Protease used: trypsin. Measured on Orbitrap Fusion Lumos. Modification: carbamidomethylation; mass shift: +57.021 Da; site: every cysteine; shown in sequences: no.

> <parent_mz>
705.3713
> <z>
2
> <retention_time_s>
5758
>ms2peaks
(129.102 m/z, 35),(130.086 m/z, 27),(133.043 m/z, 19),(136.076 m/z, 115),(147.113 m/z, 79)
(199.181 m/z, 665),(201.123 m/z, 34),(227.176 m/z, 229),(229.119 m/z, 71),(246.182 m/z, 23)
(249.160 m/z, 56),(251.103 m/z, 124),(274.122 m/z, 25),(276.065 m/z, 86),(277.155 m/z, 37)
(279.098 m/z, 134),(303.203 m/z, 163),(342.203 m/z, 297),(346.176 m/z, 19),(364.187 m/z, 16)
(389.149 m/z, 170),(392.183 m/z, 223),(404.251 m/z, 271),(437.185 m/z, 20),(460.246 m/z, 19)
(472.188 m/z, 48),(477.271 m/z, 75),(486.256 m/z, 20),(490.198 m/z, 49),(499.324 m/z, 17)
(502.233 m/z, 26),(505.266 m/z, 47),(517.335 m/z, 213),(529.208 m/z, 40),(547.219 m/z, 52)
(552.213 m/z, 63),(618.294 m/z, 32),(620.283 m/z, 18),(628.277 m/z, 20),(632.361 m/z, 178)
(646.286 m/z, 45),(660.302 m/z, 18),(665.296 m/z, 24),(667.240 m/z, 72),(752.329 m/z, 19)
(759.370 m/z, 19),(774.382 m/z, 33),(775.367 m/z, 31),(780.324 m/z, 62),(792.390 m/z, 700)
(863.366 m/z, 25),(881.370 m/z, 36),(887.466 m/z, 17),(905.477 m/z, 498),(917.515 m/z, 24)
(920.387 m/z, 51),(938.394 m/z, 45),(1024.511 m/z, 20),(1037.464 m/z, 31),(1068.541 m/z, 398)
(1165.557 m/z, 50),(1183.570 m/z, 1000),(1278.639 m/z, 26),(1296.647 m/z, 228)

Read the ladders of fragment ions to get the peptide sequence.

The precursor at m/z 705.3713 with charge 2+ has a neutral mass of 1408.728 Da.

Reading from the C-terminal end, the y series starts at water plus a proton (19.018):
y1 147.113: +128.095 = K
y2 246.182: +99.069 = V
y3 303.203: +57.021 = G
y4 404.251: +101.048 = T
y5 517.335: +113.084 = L/I
y6 632.361: +115.026 = D
y7 792.390: +160.029 = C(+57.02)
y8 905.477: +113.087 = L/I
y9 1068.541: +163.064 = Y
y10 1183.570: +115.029 = D
y11 1296.647: +113.077 = L/I
The gap from the last y ion to the whole peptide (MH+) is 113.09, which corresponds to L/I

b-ion series, N-terminus onward, starting at 1.007 (a proton):
b2 227.176: +226.169 = a gap consistent with L/I + L/I
b3 342.203: +115.027 = D
b4 505.266: +163.063 = Y

The assignment is ILDYLCDLTGVK, and calculation gives its mass as 1408.727 Da. Telling L from I takes more than these masses.

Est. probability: 99%
Identified fragments: 1183.570 y10, 792.390 y7, 199.181 a2, 905.477 y8, 1068.541 y9, 342.203 b3, 404.251 y4, 227.176 b2, 1296.647 y11, 392.183 internal-LDY, 517.335 y5, 632.361 y6, 389.149 internal-LCD, 303.203 y3, 279.098 internal-DY, 251.103 internal-DY-CO, 136.076 immonium Y, 276.065 internal-CD, 147.113 y1, 477.271 a4, 229.119 internal-LD, 552.213 internal-DYLC, 249.160 internal-YL-CO, 1165.557 y10-H2O, 490.198 internal-CDLT, 505.266 b4, 277.155 internal-YL, 129.102 y1-H2O, 201.123 internal-LD-CO, 774.382 y7-H2O, 775.367 y7-NH3, 130.086 y1-NH3, 1278.639 y11-H2O, 502.233 internal-LCDL, 274.122 internal-LC, 246.182 y2, 437.185 internal-YLC, 133.043 immonium C(cam), 887.466 y8-H2O, 499.324 y5-H2O